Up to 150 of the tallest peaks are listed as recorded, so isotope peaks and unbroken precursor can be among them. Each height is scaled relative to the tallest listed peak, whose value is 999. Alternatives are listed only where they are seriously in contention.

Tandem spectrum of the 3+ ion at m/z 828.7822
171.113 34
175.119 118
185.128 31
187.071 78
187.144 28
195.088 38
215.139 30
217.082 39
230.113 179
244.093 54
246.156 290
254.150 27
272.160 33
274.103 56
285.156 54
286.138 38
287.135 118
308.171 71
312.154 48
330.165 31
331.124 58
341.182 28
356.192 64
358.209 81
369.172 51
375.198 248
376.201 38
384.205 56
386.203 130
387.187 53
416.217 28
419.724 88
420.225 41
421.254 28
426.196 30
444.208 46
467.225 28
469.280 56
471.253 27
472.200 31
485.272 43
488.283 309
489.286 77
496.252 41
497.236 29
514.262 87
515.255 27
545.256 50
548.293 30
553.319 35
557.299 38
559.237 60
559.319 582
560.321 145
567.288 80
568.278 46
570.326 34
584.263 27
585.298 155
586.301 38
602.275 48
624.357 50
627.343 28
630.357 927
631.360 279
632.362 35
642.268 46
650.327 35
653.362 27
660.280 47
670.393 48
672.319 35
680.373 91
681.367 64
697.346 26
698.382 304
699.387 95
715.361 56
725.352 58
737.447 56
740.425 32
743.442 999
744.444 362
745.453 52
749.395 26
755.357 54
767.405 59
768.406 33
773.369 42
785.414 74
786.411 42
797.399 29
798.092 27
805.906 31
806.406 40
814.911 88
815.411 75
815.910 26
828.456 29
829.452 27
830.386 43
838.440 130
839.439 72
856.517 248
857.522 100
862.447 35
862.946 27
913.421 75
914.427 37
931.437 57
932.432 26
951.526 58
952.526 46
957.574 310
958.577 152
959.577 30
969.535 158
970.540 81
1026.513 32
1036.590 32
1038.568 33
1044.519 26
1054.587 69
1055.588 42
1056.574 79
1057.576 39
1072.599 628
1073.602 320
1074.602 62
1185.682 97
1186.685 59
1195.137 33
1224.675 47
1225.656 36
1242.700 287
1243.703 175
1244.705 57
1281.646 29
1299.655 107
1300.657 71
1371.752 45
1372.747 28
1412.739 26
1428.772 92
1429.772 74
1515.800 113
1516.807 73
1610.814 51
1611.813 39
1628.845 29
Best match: TQGVQAISALSGEGLDTLLAAIEAR, probability 99%
Mods: none; Chemical formula: C106H182N30O38; Monoisotopic mass: 2483.3231 Da; Backbone bonds with an ion: 22 of 24; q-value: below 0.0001; Order not fixed by the main ion series: T1-Q2, A9-L10
Annotated peaks: 171.113 = internal GL; 175.119 = y1; 185.128 = internal AI; 187.071 = internal GE; 187.144 = internal TL-CO; 215.139 = internal TL; 217.082 = internal DT; 230.113 = b2; 244.093 = internal GEG; 246.156 = y2; 254.150 = internal AIS-H2O; 272.160 = internal AIS; 274.103 = internal SGE; 285.156 = internal QGV; 286.138 = internal GLD; 287.135 = b3; 312.154 = internal LDT-H2O; 330.165 = internal LDT; 331.124 = internal SGEG; 356.192 = internal GVQA; 358.209 = a4; 369.172 = b4-NH3; 375.198 = y3; 376.201 = y3 iso1; 386.203 = b4; 387.187 = internal LSGE; 471.253 = y4-NH3; 488.283 = y4; 489.286 = y4 iso1; 496.252 = b5-H2O; 497.236 = b5-NH3; 514.262 = b5; 559.319 = y5; 560.321 = y5 iso1; 567.288 = b6-H2O; 568.278 = b6-NH3; 585.298 = b6; 586.301 = b6 iso1; 630.357 = y6; 631.360 = y6 iso1; 632.362 = y6 iso2; 680.373 = b7-H2O; 698.382 = b7; 699.387 = b7 iso1; 743.442 = y7; 744.444 = y7 iso1; 745.453 = y7 iso2; 749.395 = y15-H2O++; 767.405 = b8-H2O; 768.406 = b8-H2O iso1; 785.414 = b8; 786.411 = b8 iso1; 838.440 = b9-H2O; 839.439 = b9-H2O iso1; 856.517 = y8; 857.522 = y8 iso1; 951.526 = b10-H2O; 952.526 = b10-H2O iso1; 957.574 = y9; 958.577 = y9 iso1; 959.577 = y9 iso2; 969.535 = b10; 970.540 = b10 iso1; 1054.587 = y10-H2O; 1055.588 = y10-H2O iso1; 1056.574 = b11; 1057.576 = b11 iso1; 1072.599 = y10; 1073.602 = y10 iso1; 1074.602 = y10 iso2; 1185.682 = y11; 1186.685 = y11 iso1; 1242.700 = y12; 1243.703 = y12 iso1; 1244.705 = y12 iso2; 1281.646 = b14-H2O; 1299.655 = b14; 1300.657 = b14 iso1; 1371.752 = y13; 1372.747 = y13 iso1; 1412.739 = b15; 1428.772 = y14; 1429.772 = y14 iso1; 1515.800 = y15; 1516.807 = y15 iso1; 1610.814 = b17-H2O; 1611.813 = b17-H2O iso1

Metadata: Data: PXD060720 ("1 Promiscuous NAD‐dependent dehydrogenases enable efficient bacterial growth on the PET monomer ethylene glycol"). The sample originates from Paracoccus denitrificans SD1. The sample: material: cells. The peptides come from proteins digested with trypsin. Instrument and fragmentation method: Orbitrap Exploris 480, HCD.